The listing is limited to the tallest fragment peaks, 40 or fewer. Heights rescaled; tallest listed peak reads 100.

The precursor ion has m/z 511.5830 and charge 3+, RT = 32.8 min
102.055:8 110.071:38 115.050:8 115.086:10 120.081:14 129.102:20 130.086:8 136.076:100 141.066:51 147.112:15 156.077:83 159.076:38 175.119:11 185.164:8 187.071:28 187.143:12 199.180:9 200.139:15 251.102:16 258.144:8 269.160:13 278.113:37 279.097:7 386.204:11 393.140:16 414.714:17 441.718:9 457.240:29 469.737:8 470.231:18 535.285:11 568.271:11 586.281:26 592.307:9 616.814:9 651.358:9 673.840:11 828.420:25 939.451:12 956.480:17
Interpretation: ADYNIQK[GG]ESTLH - 0.99
Modified residues: a diglycine remnant of ubiquitin on K7
Calculated mass: 1531.7267 Da
Backbone bonds with an ion: 9 of 11
Neutral mass: 1531.727 Da
Peptide ends: one end was not made by the enzyme
What each peak is:
102.055	immonium E
110.071	immonium H
136.076	immonium Y
156.077	y1
159.076	a2
187.071	b2
251.102	DY-CO internal
269.160	y2
278.113	YN internal
279.097	DY internal
393.140	DYN internal
414.714	y6²⁺
457.240	y4
469.737	y7-H2O²⁺
470.231	y7-NH3²⁺
535.285	y8²⁺
568.271	y5-H2O
586.281	y5
592.307	y9²⁺
673.840	y10²⁺
828.420	y6
939.451	y7-NH3
956.480	y7

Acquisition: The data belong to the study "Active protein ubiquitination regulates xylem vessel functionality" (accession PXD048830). Derived from Arabidopsis thaliana. Urea lysis, filter-aided trypsin digestion, K-ε-GG immunoaffinity enrichment of ubiquitinated peptides, label-free; EASY-nLC 1200 C18 115 min gradient, Q Exactive Plus, data-dependent TOP15. Proteins were subjected to digestion with trypsin. Run on Q Exactive Plus, fragmented with HCD.